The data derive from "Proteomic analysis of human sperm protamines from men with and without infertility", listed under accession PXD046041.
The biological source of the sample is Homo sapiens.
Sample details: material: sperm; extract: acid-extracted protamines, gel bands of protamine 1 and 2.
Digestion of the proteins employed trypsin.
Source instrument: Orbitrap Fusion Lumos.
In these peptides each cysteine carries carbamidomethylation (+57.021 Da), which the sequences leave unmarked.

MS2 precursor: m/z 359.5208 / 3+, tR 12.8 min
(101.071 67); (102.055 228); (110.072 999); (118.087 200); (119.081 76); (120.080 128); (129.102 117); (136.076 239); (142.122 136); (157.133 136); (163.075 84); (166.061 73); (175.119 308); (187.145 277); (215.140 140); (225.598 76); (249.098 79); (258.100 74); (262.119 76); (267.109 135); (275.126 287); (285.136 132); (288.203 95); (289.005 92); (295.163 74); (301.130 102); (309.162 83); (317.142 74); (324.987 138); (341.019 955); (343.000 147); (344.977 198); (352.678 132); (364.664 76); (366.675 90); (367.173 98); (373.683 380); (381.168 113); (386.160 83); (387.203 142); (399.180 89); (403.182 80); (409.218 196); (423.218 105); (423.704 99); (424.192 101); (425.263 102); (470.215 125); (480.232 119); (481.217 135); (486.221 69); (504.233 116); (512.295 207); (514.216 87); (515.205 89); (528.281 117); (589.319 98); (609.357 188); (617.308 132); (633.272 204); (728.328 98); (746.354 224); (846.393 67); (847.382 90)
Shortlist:
1. LTQHHEVNV (prob. 95%)
Mods: none; Monoisotopic mass: 1075.5411 Da; Error: -0.5 ppm; From protein: Histone H1t (H1-6, P22492); Organism: Homo sapiens; Specificity: one end was not made by the enzyme
Peak labels:
(101.071 67) "Q immonium"; (102.055 228) "E immonium"; (110.072 999) "H immonium"; (118.087 200) "y1"; (119.081 76) "unknown"; (120.080 128) "unknown"; (129.102 117) "unknown"; (136.076 239) "unknown"; (142.122 136) "unknown"; (157.133 136) "unknown"; (163.075 84) "unknown"; (166.061 73) "unknown"; (175.119 308) "unknown"; (187.145 277) "a2"; (215.140 140) "b2"; (225.598 76) "unknown"; (249.098 79) "unknown"; (258.100 74) "unknown"; (262.119 76) "unknown"; (267.109 135) "unknown"; (275.126 287) "unknown"; (285.136 132) "unknown"; (288.203 95) "unknown"; (289.005 92) "unknown"; (295.163 74) "unknown"; (301.130 102) "unknown"; (309.162 83) "b5²⁺"; (317.142 74) "unknown"; (324.987 138) "unknown"; (341.019 955) "unknown"; (343.000 147) "unknown"; (344.977 198) "unknown"; (352.678 132) "unknown"; (364.664 76) "unknown"; (366.675 90) "unknown"; (367.173 98) "internal TQH"; (373.683 380) "b6²⁺"; (381.168 113) "unknown"; (386.160 83) "unknown"; (387.203 142) "unknown"; (399.180 89) "unknown"; (403.182 80) "internal QHH"; (409.218 196) "unknown"; (423.218 105) "b7²⁺"; (423.704 99) "unknown"; (424.192 101) "unknown"; (425.263 102) "unknown"; (470.215 125) "unknown"; (480.232 119) "b8²⁺"; (481.217 135) "unknown"; (486.221 69) "unknown"; (504.233 116) "internal TQHH"; (512.295 207) "unknown"; (514.216 87) "unknown"; (515.205 89) "unknown"; (528.281 117) "unknown"; (589.319 98) "a5"; (609.357 188) "unknown"; (617.308 132) "b5"; (633.272 204) "unknown"; (728.328 98) "unknown"; (746.354 224) "b6"; (846.393 67) "unknown"; (847.382 90) "unknown"